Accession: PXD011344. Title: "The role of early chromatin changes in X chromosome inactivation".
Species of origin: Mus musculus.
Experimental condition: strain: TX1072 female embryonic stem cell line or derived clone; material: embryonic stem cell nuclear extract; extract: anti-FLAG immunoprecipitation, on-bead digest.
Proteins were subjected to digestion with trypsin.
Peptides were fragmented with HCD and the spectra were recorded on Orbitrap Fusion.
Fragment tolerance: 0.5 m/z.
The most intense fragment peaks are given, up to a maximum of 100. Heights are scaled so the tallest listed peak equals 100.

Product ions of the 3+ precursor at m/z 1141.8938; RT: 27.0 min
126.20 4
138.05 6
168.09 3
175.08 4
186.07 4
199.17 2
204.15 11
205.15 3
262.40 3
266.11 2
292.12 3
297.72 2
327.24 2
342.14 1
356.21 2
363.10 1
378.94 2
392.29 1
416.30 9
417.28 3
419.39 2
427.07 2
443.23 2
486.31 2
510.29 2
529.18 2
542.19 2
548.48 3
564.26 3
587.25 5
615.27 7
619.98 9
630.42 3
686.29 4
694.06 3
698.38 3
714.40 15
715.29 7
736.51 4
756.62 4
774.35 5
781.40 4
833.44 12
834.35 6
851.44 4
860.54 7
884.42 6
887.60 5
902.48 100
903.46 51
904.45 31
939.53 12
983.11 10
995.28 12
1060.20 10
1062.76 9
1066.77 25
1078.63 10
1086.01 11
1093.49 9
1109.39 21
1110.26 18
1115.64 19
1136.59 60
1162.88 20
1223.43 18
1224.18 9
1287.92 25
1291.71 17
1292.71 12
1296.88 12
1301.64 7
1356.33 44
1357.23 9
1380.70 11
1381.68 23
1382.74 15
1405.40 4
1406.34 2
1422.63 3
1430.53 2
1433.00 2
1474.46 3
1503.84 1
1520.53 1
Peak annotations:
| m/z | ion |
|---|---|
| 175.08 | y1 +R |
| 736.51 | y7 |
| 833.44 | y8 +P |
| 1109.39 | y21 2+ |
| 1223.43 | y23 2+ +EV |
| 1405.40 | y26 2+ +VHK |
| 983.11 | y27 3+ +H |
| 615.27 | b5 |
| 714.40 | b6 +V |
| 851.44 | b7 +H |
| 774.35 | b14 2+ |
| 1062.76 | b18 2+ |
| 1162.88 | b20 2+ +AE |
| 587.25 | a5 |
| 715.29 | b6 iso1 |
Call: NLSYHVHKEVPGADRYQEAEPGIPGSTTSQR [0.98]
Molecular formula: C147H227N45O50; Calculated mass: 3422.6603 Da; Share of listed intensity explained: 17%; Bond coverage: 12 of 30; Source protein: Splicing regulator ARVCF (Arvcf, P98203); Residues: 579-609; Protein's organism: Mus musculus